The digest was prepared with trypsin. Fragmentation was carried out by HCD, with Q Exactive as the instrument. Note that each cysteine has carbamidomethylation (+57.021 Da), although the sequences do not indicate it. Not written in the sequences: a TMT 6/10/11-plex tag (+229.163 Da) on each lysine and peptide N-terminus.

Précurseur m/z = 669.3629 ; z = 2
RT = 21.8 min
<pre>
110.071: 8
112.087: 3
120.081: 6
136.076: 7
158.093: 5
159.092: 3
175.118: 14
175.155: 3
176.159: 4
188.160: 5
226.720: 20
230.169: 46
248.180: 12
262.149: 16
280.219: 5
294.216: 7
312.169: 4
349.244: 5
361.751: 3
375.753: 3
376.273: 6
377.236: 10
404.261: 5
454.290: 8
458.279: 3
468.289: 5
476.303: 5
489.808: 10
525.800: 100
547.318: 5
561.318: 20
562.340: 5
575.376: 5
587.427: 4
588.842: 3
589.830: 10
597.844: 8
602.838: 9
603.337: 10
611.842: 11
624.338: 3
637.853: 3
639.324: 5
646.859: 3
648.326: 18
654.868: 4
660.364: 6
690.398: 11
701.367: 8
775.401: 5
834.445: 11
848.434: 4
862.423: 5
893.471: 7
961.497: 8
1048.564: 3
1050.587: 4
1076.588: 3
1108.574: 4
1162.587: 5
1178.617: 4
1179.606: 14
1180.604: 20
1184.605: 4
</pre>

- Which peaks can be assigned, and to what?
  y(1) +R (175.118), y(2) +S (262.149), y(6) (648.326), y(8) +VD (862.423), y(9) +V (961.497), b(1) +F (377.236), b(2) +V (476.303), b(3) +V (575.376), b(4) +D (690.398), b(6) +SG (834.445), b(8) +IE (1076.588), y(1)-NH3 (158.093), a(1) (349.244), prec-H2O++ (660.364), imm R-NH3 (112.087), imm F (120.081), intact tag (230.169)

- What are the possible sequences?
  FVVDSGIESR
Probability correct: 99%

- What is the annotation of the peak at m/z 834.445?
  The peak at m/z 834.445 belongs to b(6), i.e. the first 6 residues (FVVDSG), charge 1+.